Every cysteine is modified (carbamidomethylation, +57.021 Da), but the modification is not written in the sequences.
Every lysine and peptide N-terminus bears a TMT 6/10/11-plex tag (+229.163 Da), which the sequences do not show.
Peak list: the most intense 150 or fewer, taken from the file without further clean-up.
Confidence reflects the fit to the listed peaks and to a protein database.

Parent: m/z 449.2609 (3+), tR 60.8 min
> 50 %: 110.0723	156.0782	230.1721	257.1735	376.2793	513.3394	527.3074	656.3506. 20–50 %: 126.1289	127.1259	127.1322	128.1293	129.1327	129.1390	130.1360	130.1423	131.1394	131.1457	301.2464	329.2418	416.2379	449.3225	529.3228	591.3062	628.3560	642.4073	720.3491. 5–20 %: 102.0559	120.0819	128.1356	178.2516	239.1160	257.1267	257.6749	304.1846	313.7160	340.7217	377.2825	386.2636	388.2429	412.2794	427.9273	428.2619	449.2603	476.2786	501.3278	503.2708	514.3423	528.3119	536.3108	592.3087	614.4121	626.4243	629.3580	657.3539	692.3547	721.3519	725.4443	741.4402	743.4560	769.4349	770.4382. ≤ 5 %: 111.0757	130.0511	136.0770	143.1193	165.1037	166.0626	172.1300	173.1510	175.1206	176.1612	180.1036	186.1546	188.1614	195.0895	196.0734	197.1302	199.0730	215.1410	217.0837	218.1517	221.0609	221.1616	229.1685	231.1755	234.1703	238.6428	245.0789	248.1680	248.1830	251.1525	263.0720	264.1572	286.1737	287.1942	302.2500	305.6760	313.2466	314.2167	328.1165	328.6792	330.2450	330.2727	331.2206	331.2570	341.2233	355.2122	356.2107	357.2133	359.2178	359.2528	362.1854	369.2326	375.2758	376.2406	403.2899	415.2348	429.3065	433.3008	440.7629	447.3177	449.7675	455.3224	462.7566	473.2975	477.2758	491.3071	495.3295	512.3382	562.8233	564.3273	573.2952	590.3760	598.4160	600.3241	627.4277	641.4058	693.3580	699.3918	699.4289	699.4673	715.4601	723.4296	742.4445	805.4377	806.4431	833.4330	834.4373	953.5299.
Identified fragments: 102.0559 is E immonium, 110.0723 is H immonium, 111.0757 is H immonium isotope, 126.1289 is tag reporter, 127.1259 is tag reporter, 127.1322 is tag reporter, 128.1293 is tag reporter, 128.1356 is tag reporter, 129.1327 is tag reporter, 129.1390 is tag reporter, 130.1360 is tag reporter, 130.1423 is tag reporter, 131.1394 is tag reporter, 131.1457 is tag reporter, 230.1721 is whole tag, 231.1755 is whole tag isotope, 257.1735 is y2 2+, 257.6749 is y2 2+ isotope, 301.2464 is a1, 302.2500 is a1 isotope, 313.7160 is y3 2+, 314.2167 is y3 2+ isotope, 329.2418 is b1, 330.2450 is b1 isotope, 359.2528 is y1-NH3, 369.2326 is y4-H2O 2+, 376.2793 is y1, 377.2825 is y1 isotope, 412.2794 is b2-CH4SO, 427.9273 is prec-CH4SO 3+, 428.2619 is prec-CH4SO 3+ isotope, 449.2603 is prec 3+, 476.2786 is b2, 495.3295 is y2-H2O, 513.3394 is y2, 514.3423 is y2 isotope, 527.3074 is b3-CH4SO, 528.3119 is b3-CH4SO isotope, 573.2952 is b3-H2O, 591.3062 is b3, 592.3087 is b3 isotope, 626.4243 is y3, 627.4277 is y3 isotope, 656.3506 is b4-CH4SO, 657.3539 is b4-CH4SO isotope, 692.3547 is a4, 693.3580 is a4 isotope, 720.3491 is b4, 721.3519 is b4 isotope, 769.4349 is b5-CH4SO, 770.4382 is b5-CH4SO isotope, 805.4377 is a5, 806.4431 is a5 isotope, 833.4330 is b5, 834.4373 is b5 isotope, 953.5299 is y6-CH4SO
Candidates, best first:
1. VM(ox)DEIHK (98%)
Modifications: oxidation on M2 | Formula: C53[13C]8H102N12[15N]2O17S | Bonds covered: 6 of 6 | Protein match: Nitrate reductase (Dhaf_0550, B8FUX1) | Taxon: Desulfitobacterium hafniense

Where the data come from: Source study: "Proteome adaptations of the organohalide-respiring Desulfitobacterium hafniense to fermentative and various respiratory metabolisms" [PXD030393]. Material from Desulfitobacterium hafniense DCB-2 was analysed. Sample details: strain: DCB-2; material: cells; extract: OFF-Gel peptide fraction; fraction: 05. Protease for the digest: trypsin. Fragment spectra were generated by HCD and measured on Orbitrap Fusion Lumos.